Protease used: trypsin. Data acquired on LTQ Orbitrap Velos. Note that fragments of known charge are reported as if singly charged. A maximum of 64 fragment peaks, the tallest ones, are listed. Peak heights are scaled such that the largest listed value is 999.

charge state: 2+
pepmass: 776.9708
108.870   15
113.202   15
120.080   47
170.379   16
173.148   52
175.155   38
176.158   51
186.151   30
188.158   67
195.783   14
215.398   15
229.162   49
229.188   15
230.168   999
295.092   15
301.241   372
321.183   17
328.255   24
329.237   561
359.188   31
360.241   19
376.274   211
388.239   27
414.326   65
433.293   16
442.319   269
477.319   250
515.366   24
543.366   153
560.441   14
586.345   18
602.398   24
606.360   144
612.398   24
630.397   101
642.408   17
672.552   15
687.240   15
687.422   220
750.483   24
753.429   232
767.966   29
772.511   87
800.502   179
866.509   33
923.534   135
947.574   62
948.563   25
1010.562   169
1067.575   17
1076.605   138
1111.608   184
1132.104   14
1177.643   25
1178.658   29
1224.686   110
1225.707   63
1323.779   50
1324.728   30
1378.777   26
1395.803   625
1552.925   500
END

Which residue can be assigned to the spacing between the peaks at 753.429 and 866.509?
The difference is 113.080, which corresponds to leucine or isoleucine (L/I), residue mass 113.084.

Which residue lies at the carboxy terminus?
Lysine, symbol K.

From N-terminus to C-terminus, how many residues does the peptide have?
Its length is 10 residues.

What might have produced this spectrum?
[TMT6plex]-VLTSGIFETK[TMT6plex] [secure]

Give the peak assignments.
376.274 -> y1, 477.319 -> y2, 606.360 -> y3, 753.429 -> y4, 866.509 -> y5, 923.534 -> y6, 1010.562 -> y7, 1111.608 -> y8, 1224.686 -> y9, 329.237 -> b1, 442.319 -> b2, 543.366 -> b3, 630.397 -> b4, 687.422 -> b5, 800.502 -> b6, 947.574 -> b7, 1076.605 -> b8, 1177.643 -> b9, 301.241 -> a1, 414.326 -> a2, 515.366 -> a3, 602.398 -> a4, 772.511 -> a6, 767.966 -> p-H2O++, 1552.925 -> p, 359.188 -> int(LTSG), 120.080 -> Imm-F, 230.168 -> cleaved tag

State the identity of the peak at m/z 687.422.
The m/z 687.422 peak is b5, meaning the first 5 residues (VLTSG), charge 1+.